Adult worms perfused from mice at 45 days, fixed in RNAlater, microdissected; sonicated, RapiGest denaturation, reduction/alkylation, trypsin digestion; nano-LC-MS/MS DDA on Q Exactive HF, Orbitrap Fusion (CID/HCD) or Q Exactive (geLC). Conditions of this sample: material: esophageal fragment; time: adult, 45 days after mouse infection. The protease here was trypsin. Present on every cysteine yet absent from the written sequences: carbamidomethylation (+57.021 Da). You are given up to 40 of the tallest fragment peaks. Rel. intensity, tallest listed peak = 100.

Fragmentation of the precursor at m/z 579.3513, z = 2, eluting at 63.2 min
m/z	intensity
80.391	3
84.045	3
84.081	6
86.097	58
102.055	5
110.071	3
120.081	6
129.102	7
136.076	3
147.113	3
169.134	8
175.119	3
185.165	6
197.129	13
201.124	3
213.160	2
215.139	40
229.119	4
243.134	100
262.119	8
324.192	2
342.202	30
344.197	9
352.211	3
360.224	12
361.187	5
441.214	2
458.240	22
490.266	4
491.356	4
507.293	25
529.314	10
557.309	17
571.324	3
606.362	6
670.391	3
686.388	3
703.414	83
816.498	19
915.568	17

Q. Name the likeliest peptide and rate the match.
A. LEVLPVFNVK
Conf.: 99%
Also possible: none close

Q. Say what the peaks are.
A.
- y(1), 147.11
- y(3), 360.22
- y(4), 507.29
- y(5), 606.36
- y(6), 703.41
- y(6) 2+, 352.21
- y(7), 816.50
- y(8), 915.57
- b(2), 243.13
- b(3), 342.20
- y(1)-H2O, 129.10
- y(4)-NH3, 490.27
- y(6)-NH3, 686.39
- b(3)-H2O, 324.19
- a(2), 215.14
- internal PV-CO, 169.13
- internal VL-CO, 185.17
- internal PV, 197.13
- internal EV-CO, 201.12
- internal VL, 213.16
- internal EV, 229.12
- internal FN, 262.12
- internal PVF, 344.20
- internal VFN, 361.19
- internal PVFN, 458.24
- internal PVFNV, 557.31
- imm. E-H2O, 84.05
- imm. K-NH3, 84.08
- imm. L/I, 86.10
- imm. E, 102.06
- imm. F, 120.08

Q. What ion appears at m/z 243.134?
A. Ion b(2) is the peak at m/z 243.134: the first 2 residues (LE), charge 1+.

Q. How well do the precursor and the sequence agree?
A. theoretical_mz=579.3501; error=+2.1 ppm.